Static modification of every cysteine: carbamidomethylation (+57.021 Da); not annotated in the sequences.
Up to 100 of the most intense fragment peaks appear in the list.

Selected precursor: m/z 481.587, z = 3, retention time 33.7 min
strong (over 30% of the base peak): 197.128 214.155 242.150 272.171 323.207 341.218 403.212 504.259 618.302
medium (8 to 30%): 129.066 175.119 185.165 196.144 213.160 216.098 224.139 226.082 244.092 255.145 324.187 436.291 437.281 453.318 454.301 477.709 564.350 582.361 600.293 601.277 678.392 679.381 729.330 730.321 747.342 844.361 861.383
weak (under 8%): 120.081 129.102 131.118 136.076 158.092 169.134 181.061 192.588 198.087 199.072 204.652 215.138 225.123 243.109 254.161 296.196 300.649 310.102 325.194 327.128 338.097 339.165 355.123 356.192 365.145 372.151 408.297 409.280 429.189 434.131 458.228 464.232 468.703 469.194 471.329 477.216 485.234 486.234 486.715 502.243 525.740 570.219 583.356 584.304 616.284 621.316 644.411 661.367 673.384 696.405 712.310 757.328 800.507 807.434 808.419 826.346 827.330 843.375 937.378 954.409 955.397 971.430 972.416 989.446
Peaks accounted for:
175.119: y_1 +R
272.171: y_2 +P
403.212: y_3 +M
504.259: y_4 +T
618.302: y_5 +N
747.342: y_6 +E
861.383: y_7 +N
989.446: y_8 +Q
242.150: b_2 +QI
341.218: b_3 +V
454.301: b_4 +I
582.361: b_5 +Q
696.405: b_6 +N
158.092: y_1-NH3
254.161: y_2-H2O
255.145: y_2-NH3
600.293: y_5-H2O
601.277: y_5-NH3
300.649: y_5-H2O++
729.330: y_6-H2O
730.321: y_6-NH3
843.375: y_7-H2O
844.361: y_7-NH3
971.430: y_8-H2O
972.416: y_8-NH3
486.715: y_8-NH3++
224.139: b_2-H2O
225.123: b_2-NH3
323.207: b_3-H2O
436.291: b_4-H2O
564.350: b_5-H2O
678.392: b_6-H2O
679.381: b_6-NH3
807.434: b_7-H2O
808.419: b_7-NH3
214.155: a_2
185.165: internal IV-CO
198.087: internal NT-H2O
213.160: internal IV
216.098: internal NT
226.082: internal NE-H2O
243.109: internal QN
244.092: internal NE
356.192: internal IQN
372.151: internal QNE
485.234: internal IQNE
Leading candidate: QIVIQNENTMPR
P(correct): 0.99
Formula: C60H103N19O20S
Calculated mass: 1441.7347 Da
Backbone bonds with an ion: 10 of 11
Source protein: Fizzy-related protein homolog (FZR1, Q9UM11)
Position in protein: 12-23
Species: Homo sapiens
Order taken from the database: Q1-I2

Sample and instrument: The sample material stems from Homo sapiens. Peptides were produced with trypsin as the protease. Fragmented using HCD.